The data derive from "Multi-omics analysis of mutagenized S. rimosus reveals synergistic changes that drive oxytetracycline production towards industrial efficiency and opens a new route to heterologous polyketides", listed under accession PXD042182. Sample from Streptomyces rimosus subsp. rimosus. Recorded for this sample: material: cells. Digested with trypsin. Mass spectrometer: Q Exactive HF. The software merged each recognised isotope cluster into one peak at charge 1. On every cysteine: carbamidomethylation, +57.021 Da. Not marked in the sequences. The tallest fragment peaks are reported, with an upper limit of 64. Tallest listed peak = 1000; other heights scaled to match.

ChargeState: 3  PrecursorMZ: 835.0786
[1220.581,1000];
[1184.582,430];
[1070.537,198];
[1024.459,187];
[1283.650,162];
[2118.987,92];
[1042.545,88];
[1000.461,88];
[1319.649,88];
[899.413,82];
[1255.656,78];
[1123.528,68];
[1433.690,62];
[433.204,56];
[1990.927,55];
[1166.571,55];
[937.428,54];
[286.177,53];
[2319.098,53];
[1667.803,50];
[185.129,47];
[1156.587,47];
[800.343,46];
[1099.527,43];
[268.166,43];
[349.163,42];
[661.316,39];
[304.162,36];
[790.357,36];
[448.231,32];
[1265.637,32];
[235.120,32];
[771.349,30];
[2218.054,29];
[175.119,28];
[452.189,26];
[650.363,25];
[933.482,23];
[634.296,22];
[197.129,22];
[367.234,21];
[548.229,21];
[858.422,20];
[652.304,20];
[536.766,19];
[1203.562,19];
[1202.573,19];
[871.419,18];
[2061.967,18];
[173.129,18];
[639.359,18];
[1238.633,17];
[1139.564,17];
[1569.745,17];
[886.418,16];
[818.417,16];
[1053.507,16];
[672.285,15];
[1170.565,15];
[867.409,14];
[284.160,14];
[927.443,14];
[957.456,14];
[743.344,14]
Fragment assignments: y1 +R 175.119, y2 +E 304.162, y3 +E 433.204, y4 +D 548.229, y5 +I 661.316, y6 +E 790.357, y7 +F 937.428, y8 +S 1024.459, y9 +V 1123.528, y10 +P 1220.581, y11 +V 1319.649, y12 +N 1433.690, y14 +PH 1667.803, y16(2+) +GE 927.443, y17 +H 1990.927, y18 +A 2061.967, y19 +G 2118.987, y20 +V 2218.054, y21 +T 2319.098, b2 +LA 185.129, b3 +T 286.177, b7 650.363, b10 +GEP 933.482, b11 +H 1070.537, b12 +N 1184.582, b13 +V 1283.650, y10-H2O 1202.573, y10-NH3 1203.562, b3-H2O 268.166, b4-H2O 367.234, b9-H2O 818.417, b12-H2O 1166.571, b13-H2O 1265.637, a11 1042.545, a12 1156.587, a13 1255.656, int VP 197.129, int PH 235.120, int PVS 284.160, int PHN 349.163, int PHNV 448.231
Suggested sequence: LATVGAHGEPHNVPVSFEIDEER 99%
Modifications: none; Calculated monoisotopic mass: 2502.2139 Da; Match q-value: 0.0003; From protein: Pyridoxamine 5'-phosphate oxidase (SRIMR7_02475, A0ABY3YSN9); Residues the ladder does not order: L1-A2, G8-E9